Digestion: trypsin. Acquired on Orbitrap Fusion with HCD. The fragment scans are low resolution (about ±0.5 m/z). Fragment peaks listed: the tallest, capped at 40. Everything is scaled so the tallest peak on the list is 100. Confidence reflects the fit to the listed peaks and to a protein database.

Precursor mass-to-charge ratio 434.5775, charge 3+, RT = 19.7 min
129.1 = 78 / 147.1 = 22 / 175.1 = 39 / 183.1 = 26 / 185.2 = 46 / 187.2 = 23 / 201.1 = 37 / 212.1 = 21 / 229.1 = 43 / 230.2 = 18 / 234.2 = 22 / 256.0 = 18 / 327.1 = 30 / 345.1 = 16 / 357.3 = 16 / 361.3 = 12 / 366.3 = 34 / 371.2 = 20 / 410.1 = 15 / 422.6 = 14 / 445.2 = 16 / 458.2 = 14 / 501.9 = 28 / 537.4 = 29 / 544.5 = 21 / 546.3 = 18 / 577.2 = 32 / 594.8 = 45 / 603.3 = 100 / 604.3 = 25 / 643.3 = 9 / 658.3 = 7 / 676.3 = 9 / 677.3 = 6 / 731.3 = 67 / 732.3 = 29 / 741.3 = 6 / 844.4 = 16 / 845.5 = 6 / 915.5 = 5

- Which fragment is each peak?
  175.1 y1 | 201.1 a2 | 229.1 b2 | 357.3 y8-H2O(2+) | 366.3 y8(2+) | 371.2 y4-NH3 | 422.6 y9(2+) | 445.2 y5 | 501.9 y11(2+) | 537.4 y12(2+) | 546.3 y6 | 594.8 y13(2+) | 603.3 y7 | 604.3 y7 iso1 | 731.3 y8 | 732.3 y8 iso1 | 844.4 y9 | 845.5 y9 iso1 | 915.5 y10

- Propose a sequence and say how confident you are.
  #1 LDASAIKGTGVGGR 99%

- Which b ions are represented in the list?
  b2.